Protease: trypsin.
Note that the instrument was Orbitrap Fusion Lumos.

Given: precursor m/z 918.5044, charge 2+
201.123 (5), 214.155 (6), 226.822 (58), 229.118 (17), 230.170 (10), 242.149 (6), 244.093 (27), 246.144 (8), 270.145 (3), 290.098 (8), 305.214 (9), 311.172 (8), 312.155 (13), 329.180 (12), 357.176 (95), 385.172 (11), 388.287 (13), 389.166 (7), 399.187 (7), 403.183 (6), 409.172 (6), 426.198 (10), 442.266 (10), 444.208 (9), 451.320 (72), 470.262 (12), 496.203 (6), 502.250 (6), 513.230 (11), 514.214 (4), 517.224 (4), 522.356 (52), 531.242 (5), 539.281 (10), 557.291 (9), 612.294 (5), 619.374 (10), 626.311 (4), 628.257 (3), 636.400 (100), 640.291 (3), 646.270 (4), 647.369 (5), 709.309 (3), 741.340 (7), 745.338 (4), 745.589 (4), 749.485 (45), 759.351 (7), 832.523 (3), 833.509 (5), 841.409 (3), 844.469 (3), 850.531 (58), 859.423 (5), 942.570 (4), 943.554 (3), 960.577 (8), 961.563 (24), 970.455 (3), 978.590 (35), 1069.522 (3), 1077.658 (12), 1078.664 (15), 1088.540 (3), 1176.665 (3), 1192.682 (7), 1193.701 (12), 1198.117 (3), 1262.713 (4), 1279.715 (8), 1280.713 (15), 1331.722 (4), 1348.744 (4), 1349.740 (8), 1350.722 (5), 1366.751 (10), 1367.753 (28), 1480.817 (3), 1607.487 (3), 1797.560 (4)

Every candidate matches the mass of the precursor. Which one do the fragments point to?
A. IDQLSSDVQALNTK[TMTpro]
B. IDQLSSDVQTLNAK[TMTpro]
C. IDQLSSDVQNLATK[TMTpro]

Answer: B
Matches among the b and y ions: 12 for A, 15 for B and 12 for C.

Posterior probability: 0.99
Annotated peaks:
ion	m/z
a(2)	201.123
int. QL-CO	214.155
b(2)	229.118
int. QL	242.149
int. DQ	244.093
int. SSD	290.098
intact tag	305.214
a(3)	329.180
b(3)	357.176
int. SSDV	389.166
int. LSSD	403.183
a(4)	442.266
int. DQLS	444.208
y(1)	451.320
b(4)	470.262
y(2)	522.356
b(5)-H2O	539.281
b(5)	557.291
y(3)-NH3	619.374
b(6)-H2O	626.311
y(3)	636.400
b(7)-H2O	741.340
y(4)	749.485
b(7)	759.351
y(5)-H2O	832.523
y(5)-NH3	833.509
y(5)	850.531
y(6)-H2O	960.577
y(6)-NH3	961.563
y(6)	978.590
b(10)-H2O	1069.522
y(7)	1077.658
y(7) isotope	1078.664
y(8)	1192.682
y(9)	1279.715
y(10)-H2O	1348.744
y(10)	1366.751